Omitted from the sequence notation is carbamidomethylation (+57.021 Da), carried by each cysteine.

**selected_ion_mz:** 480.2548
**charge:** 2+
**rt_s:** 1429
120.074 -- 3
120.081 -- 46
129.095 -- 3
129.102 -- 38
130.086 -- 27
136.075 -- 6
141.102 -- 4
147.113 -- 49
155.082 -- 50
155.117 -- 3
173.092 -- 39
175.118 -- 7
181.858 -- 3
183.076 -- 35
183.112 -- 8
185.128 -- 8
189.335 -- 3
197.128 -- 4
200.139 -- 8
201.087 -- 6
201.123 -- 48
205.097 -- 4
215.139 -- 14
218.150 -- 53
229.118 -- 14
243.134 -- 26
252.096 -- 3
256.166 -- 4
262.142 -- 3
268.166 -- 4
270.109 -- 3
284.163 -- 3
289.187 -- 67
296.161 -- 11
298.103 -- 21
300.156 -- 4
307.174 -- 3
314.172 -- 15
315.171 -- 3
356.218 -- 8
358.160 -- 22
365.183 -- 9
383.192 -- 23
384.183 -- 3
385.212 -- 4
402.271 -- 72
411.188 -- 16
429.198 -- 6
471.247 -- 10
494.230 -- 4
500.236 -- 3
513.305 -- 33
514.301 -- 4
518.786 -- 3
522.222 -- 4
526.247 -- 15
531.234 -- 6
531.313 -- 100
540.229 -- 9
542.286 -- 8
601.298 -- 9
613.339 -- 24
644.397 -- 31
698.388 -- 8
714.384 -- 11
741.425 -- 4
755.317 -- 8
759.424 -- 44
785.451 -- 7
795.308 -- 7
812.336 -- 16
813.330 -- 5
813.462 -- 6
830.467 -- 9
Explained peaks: {"147.113": "y1", "218.150": "y2", "289.187": "y3", "402.271": "y4", "531.313": "y5", "644.397": "y6", "759.424": "y7", "830.467": "y8", "201.087": "b2", "429.198": "b4", "129.102": "y1-H2O", "130.086": "y1-NH3", "200.139": "y2-H2O", "201.123": "y2-NH3", "513.305": "y5-H2O", "183.076": "b2-H2O", "298.103": "b3-H2O", "411.188": "b4-H2O", "540.229": "b5-H2O", "173.092": "a2", "471.247": "parent-H2O^2", "185.128": "int LA", "215.139": "int LE-CO", "229.118": "int DL", "243.134": "int LE", "256.166": "int LAA", "296.161": "int ELA-H2O", "300.156": "int ADL", "314.172": "int ELA", "356.218": "int LEL", "358.160": "int DLE"}
First choice: EADLELAAK, firm, 99%
Mods: none | Molecular formula: C41H70N10O16 | Theoretical neutral mass: 958.4971 Da | Precursor error: -2.2 ppm | Matched intensity: 70% | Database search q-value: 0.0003 | Measured neutral mass: 958.495 Da | Order not fixed by the main ion series: none

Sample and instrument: Proteins were proteolysed with trypsin. Note that the data were acquired on Q Exactive HF with HCD fragmentation.